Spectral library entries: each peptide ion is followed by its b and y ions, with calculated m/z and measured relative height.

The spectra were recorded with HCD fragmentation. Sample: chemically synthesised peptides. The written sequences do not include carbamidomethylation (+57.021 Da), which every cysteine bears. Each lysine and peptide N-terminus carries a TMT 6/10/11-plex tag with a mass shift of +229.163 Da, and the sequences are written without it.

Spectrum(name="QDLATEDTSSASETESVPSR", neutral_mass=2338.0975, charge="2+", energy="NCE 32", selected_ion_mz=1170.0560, masses=[175.119,358.229,359.204,458.272,473.256,545.304,586.340,657.377,674.347,758.425,775.394,887.467,904.437,991.469,1002.494,1062.506,1103.542,1149.538,1190.574,1236.570,1337.618,1348.643,1452.645,1564.718,1682.735], heights=[9,37,45,10,100,27,43,45,8,17,22,16,6,8,57,8,9,12,6,16,40,7,10,7,7], ion=["y1","b1","y3","y4","b2","y5","b3","b4","y6","b5","y7","b6","y8","y9","b7","y10","b8","y11","b9","y12","y13","b11","y14","b13","y16"])

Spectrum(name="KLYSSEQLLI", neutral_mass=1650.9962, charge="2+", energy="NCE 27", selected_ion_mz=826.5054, masses=[245.186,583.845,587.428,647.874,700.512,704.416,760.958,1166.682,1294.741,1407.825], heights=[3,5,1,42,1,100,90,2,2,2], ion=["y2","b6^2","b1","b7^2","b2","b8^2","b9^2","b6","b7","b8"])

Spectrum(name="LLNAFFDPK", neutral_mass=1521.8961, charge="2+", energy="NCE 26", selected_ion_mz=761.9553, masses=[343.254,456.338,473.328,570.381,588.355,641.418,735.424,788.487,882.492,935.555,953.529,1050.582,1067.572,1180.656], heights=[5,5,100,3,2,4,3,4,3,2,2,80,3,3], ion=["b1","b2","y2","b3","y3","b4","y4","b5","y5","b6","y6","b7","y7","y8"])

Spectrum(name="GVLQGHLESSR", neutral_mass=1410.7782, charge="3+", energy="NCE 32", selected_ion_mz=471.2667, masses=[175.119,262.151,287.192,349.183,364.688,386.260,393.199,411.245,457.228,467.787,478.226,499.344,513.770,532.309,575.825,591.310,684.424,728.369,785.390,821.483,913.449,1026.533], heights=[21,1,21,20,33,36,10,46,2,5,67,41,1,10,4,100,68,15,28,4,5,2], ion=["y1","y2","b1","y3","y6^2","b2","y7^2","b6^2","y8^2","b7^2","y4","b3","y9^2","b8^2","b9^2","y5","b5","y6","y7","b6","y8","y9"])

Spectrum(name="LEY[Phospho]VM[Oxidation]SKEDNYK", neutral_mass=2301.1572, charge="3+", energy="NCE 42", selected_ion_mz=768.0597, masses=[343.254,376.276,472.297,539.339,627.858,653.382,671.374,715.327,767.885,768.409,814.395,897.452], heights=[100,80,85,29,37,71,26,38,13,52,21,30], ion=["b1","y1","b2","y2","y6^2","y3","y7^2","b3","b8^2","y4","b4","y5"])

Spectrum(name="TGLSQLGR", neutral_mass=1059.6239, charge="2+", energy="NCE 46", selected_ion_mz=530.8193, masses=[175.119,232.140,331.218,345.224,388.239,501.323,560.315,588.355,673.399,716.414,730.421,829.498], heights=[100,21,24,15,66,87,14,68,7,44,24,3], ion=["y1","y2","b1","y3","b2","b3","y5","b4","y6","b5","y7","b6"])

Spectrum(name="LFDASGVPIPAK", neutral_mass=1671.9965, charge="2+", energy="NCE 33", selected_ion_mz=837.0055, masses=[343.254,376.276,447.313,490.323,544.366,605.350,657.450,676.387,754.502,763.419,820.440,853.571,910.592,919.509,997.624,1016.561,1068.661,1129.646,1183.688,1297.735,1330.757], heights=[19,20,2,10,100,41,3,11,66,9,29,3,6,52,5,4,11,16,3,1,3], ion=["b1","y1","y2","b2","y3","b3","y4","b4","y5","b5","b6","y6","y7","b7","y8","b8","y9","b9","y10","b11","y11"])

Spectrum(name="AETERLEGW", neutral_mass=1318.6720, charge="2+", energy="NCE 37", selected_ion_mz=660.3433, masses=[205.097,262.119,301.207,391.161,408.724,430.250,465.266,504.245,529.788,531.298,558.298,660.340,789.389,816.441,890.437,1019.479,1058.568,1115.589], heights=[4,5,3,1,6,5,1,1,7,4,2,100,1,1,4,3,1,1], ion=["y1","y2","b1","y3","b5^2","b2","b6^2","y4","b7^2","b3","b8^2","b4","y6","b5","y7","y8","b7","b8"])

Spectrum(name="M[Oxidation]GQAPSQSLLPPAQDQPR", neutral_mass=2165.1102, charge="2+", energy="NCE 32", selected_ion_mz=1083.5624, masses=[175.119,272.172,377.206,400.230,562.286,633.323,643.316,811.406,908.458,945.466,1021.543,1032.498,1134.627,1145.582,1221.659,1258.666,1349.717,1533.802,1604.839], heights=[3,8,8,38,13,21,3,6,100,3,9,3,4,9,6,15,3,12,4], ion=["y1","y2","b1","y3","b3","b4","y5","y7","y8","b7","y9","b8","y10","b9","y11","b10","y12","y14","y15"])

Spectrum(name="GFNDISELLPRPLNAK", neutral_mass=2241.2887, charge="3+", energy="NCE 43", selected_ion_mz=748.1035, masses=[287.192,376.276,386.250,434.260,447.313,512.827,548.303,561.356,569.369,625.911,663.330,674.440,733.948,736.409,771.493,776.414,790.490,863.446,905.025,992.489,1024.646,1105.573,1137.731,1218.657,1466.889], heights=[22,34,7,15,20,12,15,21,3,23,100,11,4,7,51,15,25,17,7,47,11,20,5,11,8], ion=["b1","y1","y5^2","b2","y2","y7^2","b3","y3","y8^2","y9^2","b4","y4","y11^2","b11^2","y5","b5","y12^2","b6","y14^2","b7","y7","b8","y8","b9","y11"])